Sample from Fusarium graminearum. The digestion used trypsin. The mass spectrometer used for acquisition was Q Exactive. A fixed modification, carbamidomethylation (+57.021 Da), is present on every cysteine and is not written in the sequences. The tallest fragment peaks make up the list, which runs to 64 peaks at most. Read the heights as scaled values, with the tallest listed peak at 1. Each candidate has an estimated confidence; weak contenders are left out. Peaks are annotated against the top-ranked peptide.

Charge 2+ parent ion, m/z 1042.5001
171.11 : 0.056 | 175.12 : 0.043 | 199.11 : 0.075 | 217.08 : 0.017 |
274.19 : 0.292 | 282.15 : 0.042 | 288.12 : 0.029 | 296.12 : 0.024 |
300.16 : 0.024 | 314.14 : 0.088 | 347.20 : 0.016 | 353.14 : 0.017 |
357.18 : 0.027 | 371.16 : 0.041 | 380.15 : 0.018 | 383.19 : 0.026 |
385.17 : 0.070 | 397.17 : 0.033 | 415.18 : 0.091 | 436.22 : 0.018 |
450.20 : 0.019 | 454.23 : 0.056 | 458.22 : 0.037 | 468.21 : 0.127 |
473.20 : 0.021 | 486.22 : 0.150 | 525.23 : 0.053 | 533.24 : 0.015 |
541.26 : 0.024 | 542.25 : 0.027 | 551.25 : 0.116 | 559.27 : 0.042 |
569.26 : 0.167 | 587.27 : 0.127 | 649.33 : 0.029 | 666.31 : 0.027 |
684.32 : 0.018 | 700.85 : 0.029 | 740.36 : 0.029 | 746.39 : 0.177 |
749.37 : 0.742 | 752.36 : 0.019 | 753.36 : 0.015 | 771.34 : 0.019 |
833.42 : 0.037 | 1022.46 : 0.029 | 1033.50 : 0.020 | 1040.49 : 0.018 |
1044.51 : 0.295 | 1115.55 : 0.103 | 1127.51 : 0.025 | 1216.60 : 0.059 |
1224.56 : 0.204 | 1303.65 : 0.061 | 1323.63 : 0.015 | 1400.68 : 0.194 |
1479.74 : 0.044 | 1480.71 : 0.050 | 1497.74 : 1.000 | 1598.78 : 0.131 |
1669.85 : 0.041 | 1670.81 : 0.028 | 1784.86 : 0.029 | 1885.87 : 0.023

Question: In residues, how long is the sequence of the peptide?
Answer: Number of residues: 20.

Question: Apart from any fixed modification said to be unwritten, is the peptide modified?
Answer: Negative.

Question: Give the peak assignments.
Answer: y14 = 1497.74, y14^2 = 749.37, y9 = 1044.51, y2 = 274.19, y13 = 1400.68, y6 = 746.39, b6-18 = 569.26, b5 = 486.22, y15 = 1598.78, b6 = 587.27, b5-18 = 468.21, y10 = 1115.55, b4 = 415.18, int. PTD = 314.14, b2 = 199.11, int. PTDA = 385.17, y11 = 1216.60, a2 = 171.11, y14-17 = 1480.71, y14-18 = 1479.74, y1 = 175.12, b3-18 = 282.15, a6 = 559.27, a5 = 458.22, y7 = 833.42, b4-18 = 397.17, int. TDA = 288.12, y17 = 1784.86, y5 = 649.33, y14-18^2 = 740.36, y13^2 = 700.85, int. PSTA = 357.18, b7-18 = 666.31, int. TPPS = 383.19, b3 = 300.16, int. PTD-18 = 296.12, int. PPYD = 473.20, parent-18^2 = 1033.50, b7 = 684.32, b11 = 1040.49, int. TD = 217.08

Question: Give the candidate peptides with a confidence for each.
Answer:
1. TPTDATPPSTAPNSPPYDVR, 99%

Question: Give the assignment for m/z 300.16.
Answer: The ion b3 accounts for m/z 300.16: the first 3 residues (TPT), charge 1+.

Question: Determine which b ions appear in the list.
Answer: b2, b3, b4, b5, b6, b7 and b11.

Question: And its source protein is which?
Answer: Large ribosomal subunit protein mL46 (FUG_LOCUS103973, A0A4E9DUR4, Gibberella zeae), residues 85 to 104.

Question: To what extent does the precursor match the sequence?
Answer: Theoretical m/z 1042.5002; mass error -0.1 ppm.